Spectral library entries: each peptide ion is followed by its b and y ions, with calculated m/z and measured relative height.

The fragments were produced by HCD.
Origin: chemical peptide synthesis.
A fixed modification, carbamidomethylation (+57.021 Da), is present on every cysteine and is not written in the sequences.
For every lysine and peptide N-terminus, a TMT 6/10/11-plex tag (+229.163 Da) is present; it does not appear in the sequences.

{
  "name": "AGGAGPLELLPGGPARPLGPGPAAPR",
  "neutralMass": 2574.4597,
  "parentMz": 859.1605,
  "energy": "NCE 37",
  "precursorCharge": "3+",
  "Mz": [175.1190,256.1530,272.1717,301.2073,343.2088,358.2288,414.2459,415.2502,466.7693,486.2874,511.2987,543.3088,544.8198,568.3202,580.3384,628.8647,640.3616,657.3755,665.3729,685.8862,722.3944,734.4126,753.4457,790.9547,822.4752,835.4785,847.4966,871.0015,882.4882,912.0179,927.5436,932.5312,956.0543,968.5600,995.5723,1017.0864,1033.0914,1045.5970,1081.1156,1081.6178,1108.6564,1109.6263,1117.1364,1138.1371,1152.6549,1201.1813,1256.7222,1262.7306,1313.7437,1319.7521,1467.8179,1487.8419],
  "intensity": [330,30,250,390,80,170,30,230,20,390,70,879,40,40,20,60,40,80,120,30,170,539,340,150,220,50,539,10,999,100,30,649,50,50,490,230,70,290,90,120,320,230,100,390,120,120,10,10,10,20,80,20],
  "ion": ["y1","y5++","y2","b1","y3","b2","y4","b3","y10++","b4","y5","b5","y11++","y6","y12++","y13++","b6","y14++","y7","y15++","y8","y16++","b7","y17++","b16++","y9","y18++","b17++","b8","y19++","b18++","y10","b19++","y20++","b9","y21++","b21++","y22++","y23++","b22++","b10","y24++","b23++","y25++","b24++","b25++","y13","b12","y14","b13","y16","b15"]
}

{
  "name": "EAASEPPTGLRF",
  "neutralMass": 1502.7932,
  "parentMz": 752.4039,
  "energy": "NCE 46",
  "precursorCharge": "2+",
  "Mz": [322.1874,359.2128,430.2499,435.2714,492.2929,501.2870,588.3190,593.3406,690.3933,717.3616,787.4461,814.4144,916.4887,1003.5208,1074.5579,1145.5950],
  "intensity": [90,839,639,40,80,729,759,40,160,999,909,80,20,40,40,80],
  "ion": ["y2","b1","b2","y3","y4","b3","b4","y5","y6","b5","y7","b6","y8","y9","y10","y11"]
}

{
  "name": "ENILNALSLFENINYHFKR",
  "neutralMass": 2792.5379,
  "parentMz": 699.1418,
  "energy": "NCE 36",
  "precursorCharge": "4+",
  "Mz": [175.1190,340.2263,359.2128,408.7557,473.2557,490.2874,532.3768,532.9543,547.3088,586.3398,603.8509,660.8724,679.4453,699.4238,725.3936,798.9279,812.4514,813.4668,816.5042,855.4699,884.5039,898.9859,955.5280,979.5675,991.0465,997.5880,1048.0680,1084.6200,1093.6105,1104.6100,1206.6945,1320.7374,1449.7800,1596.8484],
  "intensity": [70,10,30,40,260,50,20,20,110,919,100,340,40,500,500,959,30,500,60,370,579,999,180,50,70,70,90,60,90,10,20,30,20,10],
  "ion": ["y1","y3++","b1","y4++","b2","y5++","y2","y10+++","y6++","b3","y7++","y8++","y3","b4","y9++","y10++","y18+++","b5","y4","y11++","b6","y12++","y13++","y5","y14++","b7","y15++","b8","y6","y16++","y7","y8","y9","y10"]
}

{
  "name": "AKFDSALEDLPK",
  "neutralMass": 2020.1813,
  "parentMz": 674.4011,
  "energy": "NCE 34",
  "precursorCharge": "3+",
  "Mz": [237.1679,301.2073,329.7362,376.2757,403.2704,460.7839,473.3285,504.2999,539.8185,586.4125,596.3605,660.8818,701.4395,718.3953,774.9373,830.4821,860.9979,920.5605,943.5662,1078.6298,1101.6353,1435.7833],
  "intensity": [80,20,20,130,20,719,809,120,330,260,270,270,130,999,230,90,10,20,30,20,60,10],
  "ion": ["y2++","b1","b2++","y1","b3++","b4++","y2","b5++","b6++","y3","b7++","b8++","y4","b9++","b10++","y5","y11++","b4","y6","b6","y8","b9"]
}

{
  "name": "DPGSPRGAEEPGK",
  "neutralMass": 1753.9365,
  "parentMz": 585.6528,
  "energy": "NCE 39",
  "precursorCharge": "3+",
  "Mz": [265.6786,345.1971,376.2757,420.2323,433.2972,484.2616,499.2714,530.3500,548.7828,585.3275,613.3041,628.8434,657.3542,659.3926,705.8806,788.4351,916.4937],
  "intensity": [110,719,60,60,70,20,20,410,110,320,160,20,30,60,999,20,40],
  "ion": ["y3++","b1","y1","b6++","y2","b8++","b3","y3","b9++","y9++","b10++","y10++","y11++","y4","y12++","y5","y7"]
}

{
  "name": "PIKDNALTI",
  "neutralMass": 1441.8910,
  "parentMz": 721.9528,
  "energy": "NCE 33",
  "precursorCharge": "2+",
  "Mz": [233.1496,440.3070,456.7996,513.8210,549.3396,605.8817,656.4055,912.5919,1003.5985,1026.6348,1097.6719,1116.6826,1210.7560],
  "intensity": [60,40,539,160,549,999,599,20,30,20,30,10,30],
  "ion": ["y2","b2","b4++","b5++","b6++","b7++","b8++","b4","y7","b5","b6","y8","b7"]
}